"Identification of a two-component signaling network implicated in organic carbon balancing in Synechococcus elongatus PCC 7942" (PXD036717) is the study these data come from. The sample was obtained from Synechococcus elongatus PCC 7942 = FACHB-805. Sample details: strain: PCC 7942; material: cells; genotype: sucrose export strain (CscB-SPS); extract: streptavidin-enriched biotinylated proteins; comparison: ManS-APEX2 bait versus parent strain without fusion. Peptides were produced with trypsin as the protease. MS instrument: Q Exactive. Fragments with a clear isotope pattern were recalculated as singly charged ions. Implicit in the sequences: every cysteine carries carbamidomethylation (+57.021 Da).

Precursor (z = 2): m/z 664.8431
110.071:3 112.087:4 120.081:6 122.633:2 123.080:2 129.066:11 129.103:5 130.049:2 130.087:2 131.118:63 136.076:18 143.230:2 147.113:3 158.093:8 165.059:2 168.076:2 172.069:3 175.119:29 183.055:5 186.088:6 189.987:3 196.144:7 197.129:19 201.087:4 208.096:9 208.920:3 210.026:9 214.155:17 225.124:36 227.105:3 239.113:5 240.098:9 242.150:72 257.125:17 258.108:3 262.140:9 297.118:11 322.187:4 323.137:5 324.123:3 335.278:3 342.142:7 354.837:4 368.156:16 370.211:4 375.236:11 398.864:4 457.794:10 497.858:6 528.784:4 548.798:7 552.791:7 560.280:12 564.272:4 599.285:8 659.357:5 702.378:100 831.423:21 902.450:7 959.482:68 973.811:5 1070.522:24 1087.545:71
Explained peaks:
ion	m/z
y1	175.119
y3	375.236
y6	702.378
y7	831.423
y8	902.450
y9	959.482
y10	1087.545
b2	242.150
b3	370.211
y1-NH3	158.093
y10-NH3	1070.522
b2-NH3	225.124
a2	214.155
int. GA	129.066
int. QG	186.088
int. AQ[Deamidated]	201.087
int. Q[Deamidated]P	227.105
int. QQ	257.125
int. GAQ[Deamidated]	258.108
immonium R-NH3	112.087
Possible peptides: {"LQQGAQ[Deamidated]PTETVR": 0.99}
Modified residues: deamidation on Q6
Precursor error: -1.2 ppm
Cleavages seen: 7 of 11
Protein match: Small ribosomal subunit protein bS16 (rpsP, Q31MB7)
Residues: 57-68
Protein's organism: Synechococcus elongatus
Order taken from the database: L1-Q2, P7-E9, T10-V11